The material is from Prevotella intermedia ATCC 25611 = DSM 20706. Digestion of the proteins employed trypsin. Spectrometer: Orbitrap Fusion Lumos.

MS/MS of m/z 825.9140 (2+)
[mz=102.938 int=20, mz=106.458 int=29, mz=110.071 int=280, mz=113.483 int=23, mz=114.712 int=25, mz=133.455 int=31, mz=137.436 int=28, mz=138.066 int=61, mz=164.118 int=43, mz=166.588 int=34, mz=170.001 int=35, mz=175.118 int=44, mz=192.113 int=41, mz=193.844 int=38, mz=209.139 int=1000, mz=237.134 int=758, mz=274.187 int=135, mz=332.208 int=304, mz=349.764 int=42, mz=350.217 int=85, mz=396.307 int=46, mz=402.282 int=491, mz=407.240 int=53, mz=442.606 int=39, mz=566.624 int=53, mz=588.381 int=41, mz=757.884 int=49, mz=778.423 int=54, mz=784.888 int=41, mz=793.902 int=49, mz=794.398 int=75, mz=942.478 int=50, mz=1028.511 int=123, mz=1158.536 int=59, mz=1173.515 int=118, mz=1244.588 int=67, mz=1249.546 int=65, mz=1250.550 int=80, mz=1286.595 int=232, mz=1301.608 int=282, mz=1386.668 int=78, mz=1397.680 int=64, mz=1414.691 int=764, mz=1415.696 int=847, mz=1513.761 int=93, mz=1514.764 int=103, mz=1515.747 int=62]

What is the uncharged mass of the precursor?
1649.813 Da, from (m/z − 1.00728) × 2.

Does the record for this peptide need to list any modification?
No.

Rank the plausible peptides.
HVLGSESYGGFDVRK
How sure: 99%

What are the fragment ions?
  110.071 immonium H
  209.139 a2+
  237.134 b2+
  332.208 b3-H2O+
  350.217 b3+
  402.282 y3+
  407.240 b4+
  778.423 y7+
  1028.511 y9+
  1244.588 y11+
  1249.546 b12+
  1250.550 b12+ iso1
  1301.608 y12+
  1414.691 y13+
  1415.696 y13+ iso1
  1513.761 y14+
  1514.764 y14+ iso1

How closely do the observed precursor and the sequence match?
We calculate m/z 825.9154, so the error is -1.6 ppm.

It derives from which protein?
Hemin receptor (CTM46_07250, A0A2D3LKX1), residues 148 to 162; the same sequence is also encoded elsewhere (other genes: 5).

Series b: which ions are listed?
b2, b3, b4 and b12.

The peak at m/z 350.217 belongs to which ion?
m/z 350.217 = b3+; the first 3 residues (HVL), charge 1+.